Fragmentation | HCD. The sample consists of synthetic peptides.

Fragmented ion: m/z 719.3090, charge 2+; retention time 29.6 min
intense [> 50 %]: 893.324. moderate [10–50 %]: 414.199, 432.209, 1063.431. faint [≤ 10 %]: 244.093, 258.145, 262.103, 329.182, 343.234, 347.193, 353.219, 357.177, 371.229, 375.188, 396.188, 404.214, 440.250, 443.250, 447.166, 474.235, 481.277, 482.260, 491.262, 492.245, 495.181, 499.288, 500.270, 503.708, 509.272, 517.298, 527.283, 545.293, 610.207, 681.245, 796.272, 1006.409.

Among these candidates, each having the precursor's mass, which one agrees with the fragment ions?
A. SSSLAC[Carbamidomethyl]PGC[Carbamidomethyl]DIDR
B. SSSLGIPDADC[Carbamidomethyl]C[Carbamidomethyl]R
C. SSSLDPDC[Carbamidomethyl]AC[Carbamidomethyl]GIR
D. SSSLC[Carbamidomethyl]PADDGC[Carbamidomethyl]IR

Answer: B (SSSLGIPDADC[Carbamidomethyl]C[Carbamidomethyl]R). Matched ions (b and y): 3 for A, 13 for B, 3 for C and 3 for D.

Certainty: 0.99
Peak labels:
244.093 → b3-H2O
258.145 → int SLG
262.103 → b3
347.193 → a4
357.177 → b4-H2O
371.229 → int SLGI
375.188 → b4
404.214 → a5
414.199 → b5-H2O
432.209 → b5
447.166 → y7++
495.181 → y3
503.708 → y8++
517.298 → a6
527.283 → b6-H2O
545.293 → b6
610.207 → y4
681.245 → y5
796.272 → y6
893.324 → y7
1006.409 → y8
1063.431 → y9